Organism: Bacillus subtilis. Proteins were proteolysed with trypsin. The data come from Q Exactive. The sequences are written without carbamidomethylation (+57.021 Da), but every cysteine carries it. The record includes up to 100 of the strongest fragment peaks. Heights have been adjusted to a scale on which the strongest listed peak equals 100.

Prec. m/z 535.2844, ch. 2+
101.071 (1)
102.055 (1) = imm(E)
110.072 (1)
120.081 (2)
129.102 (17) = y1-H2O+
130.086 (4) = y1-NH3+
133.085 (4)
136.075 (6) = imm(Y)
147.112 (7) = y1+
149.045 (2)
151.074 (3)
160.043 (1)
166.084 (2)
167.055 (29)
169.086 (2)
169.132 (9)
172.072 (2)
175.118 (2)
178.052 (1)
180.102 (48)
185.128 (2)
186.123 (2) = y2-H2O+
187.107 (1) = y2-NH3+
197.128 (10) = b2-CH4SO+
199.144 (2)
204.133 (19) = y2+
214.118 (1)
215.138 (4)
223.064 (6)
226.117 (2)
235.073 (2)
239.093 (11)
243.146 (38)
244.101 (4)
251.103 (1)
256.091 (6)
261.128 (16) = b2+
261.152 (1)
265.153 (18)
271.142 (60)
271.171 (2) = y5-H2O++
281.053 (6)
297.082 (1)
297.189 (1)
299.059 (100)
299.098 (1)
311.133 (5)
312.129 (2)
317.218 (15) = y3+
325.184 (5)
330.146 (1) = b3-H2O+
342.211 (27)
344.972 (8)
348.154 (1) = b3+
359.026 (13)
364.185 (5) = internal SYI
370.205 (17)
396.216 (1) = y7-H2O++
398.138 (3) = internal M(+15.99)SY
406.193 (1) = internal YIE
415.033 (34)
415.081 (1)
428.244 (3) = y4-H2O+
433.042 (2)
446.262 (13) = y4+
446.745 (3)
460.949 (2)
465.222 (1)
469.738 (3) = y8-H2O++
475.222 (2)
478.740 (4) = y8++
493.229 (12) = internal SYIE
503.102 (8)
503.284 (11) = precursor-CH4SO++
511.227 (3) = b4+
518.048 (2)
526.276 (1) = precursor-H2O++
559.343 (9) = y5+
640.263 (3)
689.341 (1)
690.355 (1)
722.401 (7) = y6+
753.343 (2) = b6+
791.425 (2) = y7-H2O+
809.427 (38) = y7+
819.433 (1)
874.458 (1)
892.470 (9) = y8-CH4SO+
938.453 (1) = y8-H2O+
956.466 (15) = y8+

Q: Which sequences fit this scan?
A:
* IM(+15.99)SYIEIGK: 99%

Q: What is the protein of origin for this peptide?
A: 1-pyrroline-5-carboxylate dehydrogenase 2 (putC, P94391), residues 371 to 379.

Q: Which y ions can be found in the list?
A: y1, y2, y3, y4, y5, y6, y7 and y8.

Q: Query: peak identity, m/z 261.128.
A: That peak, m/z 261.128, is b2+: the first 2 residues (IM), charge 1+.

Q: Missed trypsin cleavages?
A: The peptide contains none.